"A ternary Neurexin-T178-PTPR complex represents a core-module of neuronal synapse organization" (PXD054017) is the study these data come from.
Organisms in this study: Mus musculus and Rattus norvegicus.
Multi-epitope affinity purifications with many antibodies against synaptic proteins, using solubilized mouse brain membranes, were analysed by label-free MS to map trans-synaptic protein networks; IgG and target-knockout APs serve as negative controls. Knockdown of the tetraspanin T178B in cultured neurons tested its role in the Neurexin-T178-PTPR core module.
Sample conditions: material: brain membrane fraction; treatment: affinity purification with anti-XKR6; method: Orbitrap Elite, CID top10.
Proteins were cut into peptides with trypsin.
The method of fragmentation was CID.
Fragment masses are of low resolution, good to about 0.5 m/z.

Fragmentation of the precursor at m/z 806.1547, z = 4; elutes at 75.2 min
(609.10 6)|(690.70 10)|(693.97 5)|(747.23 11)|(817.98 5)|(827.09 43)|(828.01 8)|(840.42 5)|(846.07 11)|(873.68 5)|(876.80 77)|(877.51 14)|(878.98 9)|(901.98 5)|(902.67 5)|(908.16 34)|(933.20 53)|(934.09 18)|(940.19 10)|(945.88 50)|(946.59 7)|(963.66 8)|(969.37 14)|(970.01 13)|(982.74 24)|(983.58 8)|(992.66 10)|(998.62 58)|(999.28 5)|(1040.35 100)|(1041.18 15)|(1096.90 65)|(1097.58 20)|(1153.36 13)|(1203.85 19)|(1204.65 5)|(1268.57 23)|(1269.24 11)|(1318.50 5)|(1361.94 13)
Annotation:
609.10: y10++
690.70: y11++
747.23: y12++
827.09: y13++
876.80: y14++
933.20: y15++
982.74: y16++
1040.35: y17++
693.97: y17+++
1096.90: y18++
1153.36: y19++
1203.85: y20++
1268.57: y21++
846.07: y21+++
878.98: y22+++
908.16: y23+++
945.88: y24+++
998.62: y26+++
1097.58: y9-H2O+
969.37: y25+++ or y8-NH3+
Top candidate: NDSALSVETLLDVLVC[Carbamidomethyl]LYTEC[Carbamidomethyl]SHSALRR - 99%
Elemental formula: C136H225N39O47S2
Calculated mass: 3220.5856 Da
Error: +1.3 ppm
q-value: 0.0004
Organism: Mus musculus
Observed mass: 3220.590 Da